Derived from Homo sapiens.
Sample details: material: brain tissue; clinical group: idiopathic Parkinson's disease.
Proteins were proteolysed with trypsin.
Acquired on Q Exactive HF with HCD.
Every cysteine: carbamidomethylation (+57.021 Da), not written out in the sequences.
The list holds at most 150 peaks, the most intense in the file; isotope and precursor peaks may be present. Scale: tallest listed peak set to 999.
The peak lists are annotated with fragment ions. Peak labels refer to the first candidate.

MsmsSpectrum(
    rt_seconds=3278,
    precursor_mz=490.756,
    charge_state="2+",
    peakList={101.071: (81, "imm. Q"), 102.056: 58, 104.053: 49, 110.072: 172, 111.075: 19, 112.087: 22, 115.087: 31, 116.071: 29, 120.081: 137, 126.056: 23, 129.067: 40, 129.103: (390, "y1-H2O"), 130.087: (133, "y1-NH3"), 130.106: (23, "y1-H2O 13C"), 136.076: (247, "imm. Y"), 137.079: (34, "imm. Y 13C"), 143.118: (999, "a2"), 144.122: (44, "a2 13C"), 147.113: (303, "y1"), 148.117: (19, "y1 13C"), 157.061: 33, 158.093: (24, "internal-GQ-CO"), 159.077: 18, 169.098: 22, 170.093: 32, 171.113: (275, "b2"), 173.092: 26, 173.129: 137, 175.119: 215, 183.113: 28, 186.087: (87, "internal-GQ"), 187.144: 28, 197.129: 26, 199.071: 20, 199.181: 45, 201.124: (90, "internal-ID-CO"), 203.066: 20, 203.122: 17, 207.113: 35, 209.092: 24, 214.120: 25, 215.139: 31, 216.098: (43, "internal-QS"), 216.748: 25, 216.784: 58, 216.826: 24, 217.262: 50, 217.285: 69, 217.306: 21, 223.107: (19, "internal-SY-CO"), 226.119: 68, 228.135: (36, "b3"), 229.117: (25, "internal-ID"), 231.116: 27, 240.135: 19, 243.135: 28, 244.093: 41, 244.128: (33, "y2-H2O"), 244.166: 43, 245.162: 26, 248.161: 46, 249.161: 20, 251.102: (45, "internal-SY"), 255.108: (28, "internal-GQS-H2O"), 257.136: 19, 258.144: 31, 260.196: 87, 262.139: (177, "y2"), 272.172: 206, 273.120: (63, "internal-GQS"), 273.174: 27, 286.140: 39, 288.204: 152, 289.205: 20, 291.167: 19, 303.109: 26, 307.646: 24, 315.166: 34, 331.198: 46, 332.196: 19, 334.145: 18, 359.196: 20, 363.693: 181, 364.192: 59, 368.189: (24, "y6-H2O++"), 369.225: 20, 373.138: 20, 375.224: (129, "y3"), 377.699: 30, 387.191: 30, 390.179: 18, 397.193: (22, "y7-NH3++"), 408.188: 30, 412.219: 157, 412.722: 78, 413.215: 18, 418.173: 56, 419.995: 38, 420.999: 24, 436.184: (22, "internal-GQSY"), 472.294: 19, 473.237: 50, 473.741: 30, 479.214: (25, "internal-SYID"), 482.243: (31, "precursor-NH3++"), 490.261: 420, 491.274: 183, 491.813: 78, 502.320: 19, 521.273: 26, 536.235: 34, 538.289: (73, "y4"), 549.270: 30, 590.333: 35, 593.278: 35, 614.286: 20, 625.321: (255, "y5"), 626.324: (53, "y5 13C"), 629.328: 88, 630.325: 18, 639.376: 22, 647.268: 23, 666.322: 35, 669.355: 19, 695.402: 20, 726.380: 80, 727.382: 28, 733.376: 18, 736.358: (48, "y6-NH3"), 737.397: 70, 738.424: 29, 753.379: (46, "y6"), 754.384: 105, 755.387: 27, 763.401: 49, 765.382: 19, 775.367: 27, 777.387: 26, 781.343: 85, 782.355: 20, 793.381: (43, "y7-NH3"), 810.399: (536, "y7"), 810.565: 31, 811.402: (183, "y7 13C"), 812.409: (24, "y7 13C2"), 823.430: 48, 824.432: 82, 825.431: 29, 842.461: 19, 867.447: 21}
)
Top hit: GLGQSYIDK (high, 99%)
PTMs: none
Formula: C43H69N11O15
Monoisotopic mass: 979.4975 Da
Intensity explained: 46%
Bonds covered: 7 of 8
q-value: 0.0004
Protein's organism: Homo sapiens
Measured neutral mass: 979.497 Da
Order taken from the database: G1-L2